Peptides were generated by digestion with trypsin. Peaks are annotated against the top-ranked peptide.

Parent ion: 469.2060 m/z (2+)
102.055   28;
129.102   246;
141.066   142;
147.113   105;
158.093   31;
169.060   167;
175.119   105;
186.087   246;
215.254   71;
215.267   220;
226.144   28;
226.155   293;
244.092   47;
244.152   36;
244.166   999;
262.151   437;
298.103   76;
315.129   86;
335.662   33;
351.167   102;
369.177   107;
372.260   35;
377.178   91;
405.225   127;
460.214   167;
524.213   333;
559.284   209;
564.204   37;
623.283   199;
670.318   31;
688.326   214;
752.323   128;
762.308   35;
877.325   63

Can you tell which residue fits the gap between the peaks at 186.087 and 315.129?
Difference 129.042, in line with glutamate (E) (residue mass 129.043).

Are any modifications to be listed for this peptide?
Yes, it has oxidation on M5.

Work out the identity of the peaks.
175.119: y1; 262.151: y2; 377.178: y3; 524.213: y4; 623.283: y5; 752.323: y6; 186.087: b2; 315.129: b3; 460.214: y4-CH4SO; 559.284: y5-CH4SO; 688.326: y6-CH4SO; 169.060: b2-NH3; 298.103: b3-NH3; 158.093: a2; 102.055: E immonium

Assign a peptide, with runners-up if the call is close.
ANEVM[Oxidation]DSR - secure, 99%

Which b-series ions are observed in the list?
b2 and b3.

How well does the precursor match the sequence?
That is an error of +0.4 ppm, since the calculated m/z is 469.2058.